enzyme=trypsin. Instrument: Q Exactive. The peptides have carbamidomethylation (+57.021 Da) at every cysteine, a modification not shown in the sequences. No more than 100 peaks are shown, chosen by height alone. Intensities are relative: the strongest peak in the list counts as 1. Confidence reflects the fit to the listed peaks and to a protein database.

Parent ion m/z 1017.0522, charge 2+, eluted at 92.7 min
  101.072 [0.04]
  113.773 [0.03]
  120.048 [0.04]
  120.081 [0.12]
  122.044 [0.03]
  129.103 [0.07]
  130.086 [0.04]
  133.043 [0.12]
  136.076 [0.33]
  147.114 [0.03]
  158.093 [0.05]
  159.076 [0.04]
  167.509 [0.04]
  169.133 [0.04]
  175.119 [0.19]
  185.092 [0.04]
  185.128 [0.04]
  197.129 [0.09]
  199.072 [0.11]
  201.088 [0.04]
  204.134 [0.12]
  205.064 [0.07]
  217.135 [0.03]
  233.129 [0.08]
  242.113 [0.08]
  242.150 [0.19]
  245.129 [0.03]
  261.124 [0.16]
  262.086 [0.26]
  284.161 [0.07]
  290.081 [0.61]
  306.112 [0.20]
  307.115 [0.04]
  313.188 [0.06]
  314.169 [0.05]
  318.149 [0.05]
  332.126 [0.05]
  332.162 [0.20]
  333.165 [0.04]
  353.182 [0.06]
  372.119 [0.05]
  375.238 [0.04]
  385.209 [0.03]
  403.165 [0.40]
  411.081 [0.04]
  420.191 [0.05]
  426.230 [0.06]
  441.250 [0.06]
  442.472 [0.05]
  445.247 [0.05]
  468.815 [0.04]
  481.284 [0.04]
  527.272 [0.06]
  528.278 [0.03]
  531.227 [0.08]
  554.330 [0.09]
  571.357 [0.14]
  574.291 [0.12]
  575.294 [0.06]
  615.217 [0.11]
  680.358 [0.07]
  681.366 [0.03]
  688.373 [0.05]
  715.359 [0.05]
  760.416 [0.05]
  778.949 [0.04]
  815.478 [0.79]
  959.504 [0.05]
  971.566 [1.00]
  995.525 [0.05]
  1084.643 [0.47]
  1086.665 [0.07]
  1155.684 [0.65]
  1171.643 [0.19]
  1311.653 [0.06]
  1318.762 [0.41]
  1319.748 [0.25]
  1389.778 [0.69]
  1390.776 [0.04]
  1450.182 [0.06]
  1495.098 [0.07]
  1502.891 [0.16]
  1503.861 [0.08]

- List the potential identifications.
  CELQLAYAIGVPFPVSIR
ID confidence: 0.99
Also possible: none close

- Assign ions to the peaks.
  101.072 -> Q immonium | 120.081 -> F immonium | 133.043 -> a1+ | 136.076 -> Y immonium | 158.093 -> y1-NH3+ | 169.133 -> int. VP-CO | 175.119 -> y1+ | 185.128 -> int. LA | 197.129 -> int. VP | 217.135 -> int. PF-CO | 242.150 -> int. LQ | 245.129 -> int. PF | 262.086 -> a2+ | 284.161 -> int. PVS | 290.081 -> b2+ | 313.188 -> int. QLA | 375.238 -> y3+ | 403.165 -> b3+ | 441.250 -> int. VPFP | 531.227 -> b4+ | 554.330 -> y5-NH3+ | 571.357 -> y5+ | 715.359 -> b6+ | 815.478 -> y7+ | 971.566 -> y9+ | 1084.643 -> y10+ | 1155.684 -> y11+ | 1318.762 -> y12+ | 1389.778 -> y13+ | 1390.776 -> y13+ iso1 | 1502.891 -> y14+